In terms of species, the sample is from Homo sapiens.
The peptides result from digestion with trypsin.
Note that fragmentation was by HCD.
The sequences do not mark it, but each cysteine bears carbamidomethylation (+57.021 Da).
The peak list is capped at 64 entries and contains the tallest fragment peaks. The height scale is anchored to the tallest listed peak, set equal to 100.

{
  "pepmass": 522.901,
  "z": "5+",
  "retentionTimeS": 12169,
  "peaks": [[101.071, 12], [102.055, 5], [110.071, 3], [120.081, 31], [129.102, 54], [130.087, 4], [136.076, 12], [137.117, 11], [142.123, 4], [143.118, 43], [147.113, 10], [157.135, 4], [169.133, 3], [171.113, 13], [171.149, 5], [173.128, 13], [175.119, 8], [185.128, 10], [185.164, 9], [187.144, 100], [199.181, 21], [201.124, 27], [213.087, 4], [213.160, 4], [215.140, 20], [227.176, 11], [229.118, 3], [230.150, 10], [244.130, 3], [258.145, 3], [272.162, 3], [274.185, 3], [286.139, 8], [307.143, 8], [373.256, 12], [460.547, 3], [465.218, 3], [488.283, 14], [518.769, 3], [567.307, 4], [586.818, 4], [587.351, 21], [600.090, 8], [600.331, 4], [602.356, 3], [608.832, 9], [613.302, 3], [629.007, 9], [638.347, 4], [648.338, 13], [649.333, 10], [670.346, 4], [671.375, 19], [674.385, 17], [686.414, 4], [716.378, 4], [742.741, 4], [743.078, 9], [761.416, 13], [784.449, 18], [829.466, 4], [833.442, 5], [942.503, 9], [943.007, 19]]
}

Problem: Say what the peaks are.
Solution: 102.055 -> immonium E, 175.119 -> y1, 187.144 -> a2, 215.140 -> b2, 272.162 -> b3, 274.185 -> y2, 373.256 -> y3, 488.283 -> y4, 587.351 -> y5, 608.832 -> y11++, 671.375 -> y18+++, 686.414 -> y6, 742.741 -> y20+++, 743.078 -> y20+++ isotope, 942.503 -> y17++, 943.007 -> y17++ isotope

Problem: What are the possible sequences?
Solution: {"TIGILTKPDLVDKGTEDKVVDVVR": "almost certain, 99%"}

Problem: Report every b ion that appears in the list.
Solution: b2 and b3.

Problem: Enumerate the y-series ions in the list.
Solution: y1, y2, y3, y4, y5, y6, y11, y17, y18 and y20.

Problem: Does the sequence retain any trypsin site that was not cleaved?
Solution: 2 found, after K13 and K18.

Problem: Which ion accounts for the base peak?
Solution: For m/z 187.144, the assignment is a2: the first 2 residues (TI), charge 1+, minus CO.